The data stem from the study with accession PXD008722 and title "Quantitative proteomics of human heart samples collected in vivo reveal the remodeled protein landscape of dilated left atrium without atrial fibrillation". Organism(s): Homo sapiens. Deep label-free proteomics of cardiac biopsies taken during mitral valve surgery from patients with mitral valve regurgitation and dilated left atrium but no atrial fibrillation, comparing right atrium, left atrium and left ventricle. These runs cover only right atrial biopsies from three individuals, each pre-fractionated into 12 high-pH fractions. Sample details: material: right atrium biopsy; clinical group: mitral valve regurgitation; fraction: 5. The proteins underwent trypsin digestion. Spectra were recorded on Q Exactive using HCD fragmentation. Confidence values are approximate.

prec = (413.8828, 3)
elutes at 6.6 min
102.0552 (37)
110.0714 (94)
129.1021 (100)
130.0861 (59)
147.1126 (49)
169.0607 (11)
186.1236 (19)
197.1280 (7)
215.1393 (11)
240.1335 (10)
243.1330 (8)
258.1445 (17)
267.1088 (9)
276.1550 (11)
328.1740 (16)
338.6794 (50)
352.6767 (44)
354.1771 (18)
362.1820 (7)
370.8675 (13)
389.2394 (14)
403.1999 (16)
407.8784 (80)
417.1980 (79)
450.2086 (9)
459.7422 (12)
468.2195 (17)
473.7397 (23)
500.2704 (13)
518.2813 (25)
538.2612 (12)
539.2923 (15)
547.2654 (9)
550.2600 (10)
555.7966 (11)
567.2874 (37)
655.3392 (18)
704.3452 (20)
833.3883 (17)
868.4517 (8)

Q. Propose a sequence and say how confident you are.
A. EGGKNVHELEK
Conf.: firm, 99%

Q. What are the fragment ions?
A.
129.1021 y1-H2O
110.0714 Imm-H
407.8784 parent-H2O(3+)
417.1980 b8-H2O(2+)
130.0861 y1-NH3
147.1126 y1
352.6767 b7-H2O(2+)
102.0552 a1
567.2874 b6-H2O
518.2813 y4
473.7397 b9-H2O(2+)
704.3452 b7-H2O
186.1236 GK internal
655.3392 y5
354.1771 b4-H2O
833.3883 b8-H2O
468.2195 b5-H2O
258.1445 y2-H2O
328.1740 y5(2+)
389.2394 y3
370.8675 y10(3+)
500.2704 y4-H2O
538.2612 b10-H2O(2+)
169.0607 b2-H2O
555.7966 y10(2+)
215.1393 EL-CO internal
276.1550 y2
267.1088 HE internal
547.2654 b10(2+)
868.4517 y7
243.1330 EL internal